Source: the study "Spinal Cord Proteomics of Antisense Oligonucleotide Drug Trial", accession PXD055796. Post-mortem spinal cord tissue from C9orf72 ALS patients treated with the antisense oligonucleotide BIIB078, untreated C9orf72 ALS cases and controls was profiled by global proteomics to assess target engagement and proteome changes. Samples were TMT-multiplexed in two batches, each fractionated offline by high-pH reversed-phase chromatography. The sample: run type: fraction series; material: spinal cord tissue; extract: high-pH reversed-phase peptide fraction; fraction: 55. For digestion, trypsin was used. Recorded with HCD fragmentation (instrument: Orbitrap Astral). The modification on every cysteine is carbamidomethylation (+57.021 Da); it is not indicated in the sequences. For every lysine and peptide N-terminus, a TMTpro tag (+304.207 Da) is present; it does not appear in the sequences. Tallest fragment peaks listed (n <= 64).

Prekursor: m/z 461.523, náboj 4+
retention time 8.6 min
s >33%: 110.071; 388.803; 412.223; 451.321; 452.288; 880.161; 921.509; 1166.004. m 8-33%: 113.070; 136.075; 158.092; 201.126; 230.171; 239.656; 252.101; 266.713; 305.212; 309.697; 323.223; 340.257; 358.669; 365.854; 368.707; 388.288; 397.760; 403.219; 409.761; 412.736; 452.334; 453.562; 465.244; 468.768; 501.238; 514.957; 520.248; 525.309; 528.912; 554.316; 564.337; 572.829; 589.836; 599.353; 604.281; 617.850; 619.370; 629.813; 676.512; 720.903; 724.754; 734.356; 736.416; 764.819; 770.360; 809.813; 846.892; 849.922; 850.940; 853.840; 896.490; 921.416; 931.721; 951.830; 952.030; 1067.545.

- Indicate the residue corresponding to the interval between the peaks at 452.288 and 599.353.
  A gap of 147.065 fits phenylalanine (F), residue mass 147.068.

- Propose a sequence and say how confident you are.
  FFHSLLGTNAK [confident]

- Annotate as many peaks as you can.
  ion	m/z
immonium H	110.071
b3++	368.707
b4-H2O++	403.219
b4++	412.223
y1	451.321
b1	452.288
b5++	468.768
b6++	525.309
b2	599.353
y3-NH3	619.370
b3	736.416

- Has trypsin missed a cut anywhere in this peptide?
  Count: 0.

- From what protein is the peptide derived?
  Histamine N-methyltransferase (HNMT, P50135), residues 157 to 167.

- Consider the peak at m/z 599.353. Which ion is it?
  The annotation at m/z 599.353 is b2, which stands for the first 2 residues (FF), charge 1+.